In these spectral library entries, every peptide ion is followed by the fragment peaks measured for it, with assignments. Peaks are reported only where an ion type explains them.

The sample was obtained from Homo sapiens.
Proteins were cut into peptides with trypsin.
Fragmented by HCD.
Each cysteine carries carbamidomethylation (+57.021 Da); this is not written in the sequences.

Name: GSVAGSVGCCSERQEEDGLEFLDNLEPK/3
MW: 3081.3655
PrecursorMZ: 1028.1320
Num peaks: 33
215.138 3 LE-CO internal
216.098 12 AGS internal
226.119 87 b3-H2O
226.156 16 y2-H2O
228.133 5 NL internal
240.135 4 SVA-H2O internal
243.132 4 LE internal
244.130 41 b3
244.166 100 y2
258.145 3 SVA internal
287.171 9 a4
297.156 17 b4-H2O
315.166 18 b4
343.163 5 LDN internal
354.178 9 b5-H2O
355.199 27 y3-H2O
357.177 5 NLE internal
373.209 5 y3
441.212 17 b6-H2O
486.293 4 y4
540.277 12 b7-H2O
600.335 30 y5
715.360 20 y6
828.439 16 y7
975.516 31 y8
1087.519 4 y9-NH3
1104.552 24 y9
1217.640 4 y10
1263.033 15 y21^2+
1274.663 26 y11
1384.606 10 y24^2+
1389.692 5 y12
1518.745 3 y13
Posterior probability: 0.99

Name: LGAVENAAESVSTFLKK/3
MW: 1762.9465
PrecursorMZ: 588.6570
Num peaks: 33
101.071 12 GA-CO internal
102.055 23 imm(E)
120.081 100 imm(F)
129.066 11 GA internal
129.102 85 y1-H2O
130.086 18 y1-NH3
143.118 51 a2
147.113 31 y1
158.093 12 NA-CO internal
159.113 11 SV-CO internal
171.113 94 b2
186.088 13 NA internal
187.108 6 SV internal
201.123 20 VE-CO internal
226.082 11 EN-H2O internal
228.135 22 GAV internal
229.117 25 VE internal
242.150 47 b3
242.185 11 LK internal
244.094 18 EN internal
275.209 22 y2
297.119 20 ENA-H2O internal
315.130 10 ENA internal
388.290 10 y3
535.360 14 y4
636.408 12 y5
723.442 31 y6
822.506 15 y7
909.539 32 y8
1038.580 27 y9
1109.613 37 y10
1180.654 17 y11
1294.691 10 y12
Posterior probability: 0.99

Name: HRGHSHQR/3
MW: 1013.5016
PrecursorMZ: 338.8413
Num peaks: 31
84.045 3 imm(Q-NH3)
101.072 5 imm(Q)
110.072 100 imm(H)
112.087 20 imm(R-NH3)
157.109 2 y1-H2O
167.093 5 b3-H2O^2+
175.119 36 y1
195.088 2 GH internal
197.104 5 HS-CO internal
207.088 3 HS-H2O internal
220.623 2 y3^2+
225.098 9 HS internal
244.627 1 b4^2+
264.139 2 y4^2+
277.140 7 b2-NH3
285.166 2 y2-H2O
286.151 8 y2-NH3
294.167 6 b2
303.178 31 y2
323.193 2 a3
334.164 2 b3-NH3
351.190 6 b3
423.211 2 y3-NH3
440.235 23 y3
460.252 9 a4
471.221 2 b4-NH3
488.248 15 b4
509.259 7 y4-H2O
510.246 2 y4-NH3
527.268 19 y4
557.269 3 b5-H2O
Posterior probability: 0.99